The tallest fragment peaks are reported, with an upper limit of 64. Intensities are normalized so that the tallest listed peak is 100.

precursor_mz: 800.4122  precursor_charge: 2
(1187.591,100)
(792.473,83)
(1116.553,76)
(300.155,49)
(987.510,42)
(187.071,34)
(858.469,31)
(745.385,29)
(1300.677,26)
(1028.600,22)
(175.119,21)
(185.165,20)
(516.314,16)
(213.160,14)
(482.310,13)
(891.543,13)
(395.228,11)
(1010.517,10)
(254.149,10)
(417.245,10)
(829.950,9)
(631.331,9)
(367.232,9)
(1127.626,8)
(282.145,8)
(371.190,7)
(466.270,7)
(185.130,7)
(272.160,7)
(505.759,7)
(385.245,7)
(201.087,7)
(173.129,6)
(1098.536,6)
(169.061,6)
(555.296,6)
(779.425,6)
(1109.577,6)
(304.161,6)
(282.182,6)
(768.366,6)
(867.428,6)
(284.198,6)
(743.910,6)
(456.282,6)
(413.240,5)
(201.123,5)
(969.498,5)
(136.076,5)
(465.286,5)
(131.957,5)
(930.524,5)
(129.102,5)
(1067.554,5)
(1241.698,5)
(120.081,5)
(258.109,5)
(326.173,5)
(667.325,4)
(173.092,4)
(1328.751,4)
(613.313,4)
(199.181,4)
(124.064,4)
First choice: EGLLAEEINDVLER - firm, 99%
Modified residues: none
Theoretical neutral mass: 1598.8152 Da
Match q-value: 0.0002
Stretches of unproven order: E1-G2, N9-D10
Identified fragments:
169.061 → b2-H2O
173.092 → int AE-CO
175.119 → y1
185.130 → int LA
187.071 → b2
201.087 → int AE
272.160 → a3
282.145 → b3-H2O
284.198 → int GLL
300.155 → b3
304.161 → y2
385.245 → a4
395.228 → b4-H2O
413.240 → b4
417.245 → y3
466.270 → b5-H2O
516.314 → y4
613.313 → b6
745.385 → y6
858.469 → y7
987.510 → y8
1098.536 → y9-H2O
1116.553 → y9
1187.591 → y10
1300.677 → y11
Probably co-isolated: VLSSSGPLEASVLVSITASASNVHVPGGVPPIR [z=4] - b2 213.160, y4 482.310, y8 792.473, y9 891.543, y10 1028.600, y13 1328.751

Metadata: Single run from the rat cardiomyoblast cell line H9c2, labelled GA. Sample details: strain: H9c2. The digesting enzyme was trypsin. The fragmentation method was HCD.